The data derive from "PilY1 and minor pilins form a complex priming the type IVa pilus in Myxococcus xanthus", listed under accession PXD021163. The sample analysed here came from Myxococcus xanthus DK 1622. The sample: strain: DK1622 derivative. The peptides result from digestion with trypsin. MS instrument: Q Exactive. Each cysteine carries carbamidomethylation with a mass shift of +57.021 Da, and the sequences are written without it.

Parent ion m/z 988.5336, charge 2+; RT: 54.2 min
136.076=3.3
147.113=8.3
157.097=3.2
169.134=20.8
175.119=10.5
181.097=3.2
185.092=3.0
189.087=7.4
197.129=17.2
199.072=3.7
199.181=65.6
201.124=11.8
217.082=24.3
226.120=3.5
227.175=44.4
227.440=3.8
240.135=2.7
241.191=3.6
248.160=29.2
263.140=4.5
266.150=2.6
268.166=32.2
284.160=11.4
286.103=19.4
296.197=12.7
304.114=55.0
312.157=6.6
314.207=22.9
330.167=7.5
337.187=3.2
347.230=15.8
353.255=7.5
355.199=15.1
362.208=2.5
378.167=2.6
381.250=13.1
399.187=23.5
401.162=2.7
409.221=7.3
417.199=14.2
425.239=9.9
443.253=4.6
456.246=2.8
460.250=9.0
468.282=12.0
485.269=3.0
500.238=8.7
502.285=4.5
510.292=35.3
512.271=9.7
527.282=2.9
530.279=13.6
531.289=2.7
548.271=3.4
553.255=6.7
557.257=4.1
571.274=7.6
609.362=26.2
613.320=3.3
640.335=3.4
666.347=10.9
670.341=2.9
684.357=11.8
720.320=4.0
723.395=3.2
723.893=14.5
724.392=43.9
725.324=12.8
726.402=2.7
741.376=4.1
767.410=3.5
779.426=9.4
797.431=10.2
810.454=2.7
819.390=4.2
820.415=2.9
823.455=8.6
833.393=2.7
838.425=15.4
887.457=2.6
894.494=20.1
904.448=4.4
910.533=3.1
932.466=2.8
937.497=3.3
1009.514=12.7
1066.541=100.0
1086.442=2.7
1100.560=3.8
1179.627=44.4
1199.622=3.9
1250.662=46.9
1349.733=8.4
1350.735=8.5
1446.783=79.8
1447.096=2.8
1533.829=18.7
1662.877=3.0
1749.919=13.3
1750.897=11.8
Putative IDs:
#1 LISESPVALGDAVDVYVTK 99%
Modified residues: none
Molecular formula: C89H146N20O30
Monoisotopic mass: 1975.0514 Da
Mass error: +0.6 ppm
Share of listed intensity explained: 79%
Backbone bonds with an ion: 17 of 18
Protein match: Lipoprotein (MXAN_5293, Q1D1M8)
Position in protein: 236-254
Observed mass: 1975.053 Da
Residues the ladder does not order: none
Marked peaks:
147.113: y1
248.160: y2
347.230: y3
510.292: y4
609.362: y5
724.392: y6
823.455: y7
894.494: y8
1009.514: y9
1066.541: y10
1179.627: y11
1250.662: y12
1349.733: y13
1446.783: y14
723.893: y14++
1533.829: y15
767.410: y15++
1662.877: y16
227.175: b2
314.207: b3
443.253: b4
530.279: b5
726.402: b7
797.431: b8
910.533: b9
296.197: b3-H2O
425.239: b4-H2O
512.271: b5-H2O
779.426: b8-H2O
199.181: a2
502.285: a5
157.097: int SP-CO
169.134: int PV-CO
185.092: int SP
189.087: int SE-CO
197.129: int PV
199.072: int SE-H2O
201.124: int IS
217.082: int SE
263.140: int VY
266.150: int SPV-H2O
268.166: int PVA
284.160: int SPV
286.103: int SES-H2O
304.114: int SES
312.157: int ISE-H2O
330.167: int ISE
355.199: int SPVA
362.208: int VYV
378.167: int DVY
381.250: int PVAL
417.199: int ISES
136.076: immonium Y
1350.735: y13 13C